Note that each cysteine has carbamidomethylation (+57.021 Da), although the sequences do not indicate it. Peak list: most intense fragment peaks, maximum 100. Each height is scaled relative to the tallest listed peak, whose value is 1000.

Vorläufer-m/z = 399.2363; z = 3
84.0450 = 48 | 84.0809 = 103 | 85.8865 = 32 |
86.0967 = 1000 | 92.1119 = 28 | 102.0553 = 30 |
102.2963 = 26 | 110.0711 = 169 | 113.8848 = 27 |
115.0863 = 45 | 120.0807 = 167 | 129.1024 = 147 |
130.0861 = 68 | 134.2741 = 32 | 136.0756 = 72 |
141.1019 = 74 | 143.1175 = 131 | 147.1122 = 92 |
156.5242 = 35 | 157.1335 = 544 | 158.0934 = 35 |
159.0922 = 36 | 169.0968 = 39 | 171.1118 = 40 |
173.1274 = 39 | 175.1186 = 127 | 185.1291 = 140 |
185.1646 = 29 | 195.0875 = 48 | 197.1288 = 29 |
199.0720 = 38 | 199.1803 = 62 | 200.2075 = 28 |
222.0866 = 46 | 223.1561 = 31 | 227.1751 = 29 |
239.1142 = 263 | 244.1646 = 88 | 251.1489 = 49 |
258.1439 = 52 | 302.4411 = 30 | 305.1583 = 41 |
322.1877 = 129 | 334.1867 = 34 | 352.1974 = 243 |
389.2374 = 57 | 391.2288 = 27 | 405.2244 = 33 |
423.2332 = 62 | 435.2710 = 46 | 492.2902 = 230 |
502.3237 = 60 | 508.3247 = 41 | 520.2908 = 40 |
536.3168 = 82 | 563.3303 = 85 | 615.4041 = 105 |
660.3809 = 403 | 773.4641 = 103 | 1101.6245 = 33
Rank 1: AITHLPAGIFR
Conf.: 0.99
Alternative assignments: -
Chemical formula: C56H90N16O13
Monoisotopic mass: 1194.6873 Da
Mass error: -0.2 ppm
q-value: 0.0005
From protein: Carboxypeptidase N subunit 2 (CPN2, P22792)
Precursor neutral mass: 1194.687 Da
Cleavage: one end was not made by the enzyme
Peak labels:
* 86.10 = imm(L/I)
* 110.07 = imm(H)
* 120.08 = imm(F)
* 141.10 = internal-PA-CO
* 143.12 = internal-GI-CO
* 157.13 = a2
* 158.09 = y1-NH3
* 169.10 = internal-PA
* 171.11 = internal-GI
* 175.12 = y1
* 185.13 = b2
* 223.16 = internal-HL-CO
* 239.11 = internal-TH
* 251.15 = internal-HL
* 305.16 = y2-NH3
* 322.19 = y2
* 334.19 = internal-ITH-H2O
* 352.20 = internal-ITH
* 405.22 = b4-H2O
* 423.23 = b4
* 435.27 = y3
* 492.29 = y4
* 508.32 = a5
* 536.32 = b5
* 563.33 = y5
* 660.38 = y6
* 773.46 = y7

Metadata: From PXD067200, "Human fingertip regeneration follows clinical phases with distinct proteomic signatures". Organism(s): Homo sapiens. Sample details: material: wound fluid; clinical group: fingertip amputation wound; treatment: silicone finger cap. Cleaved with trypsin. The mass spectrometer used for acquisition was Q Exactive HF.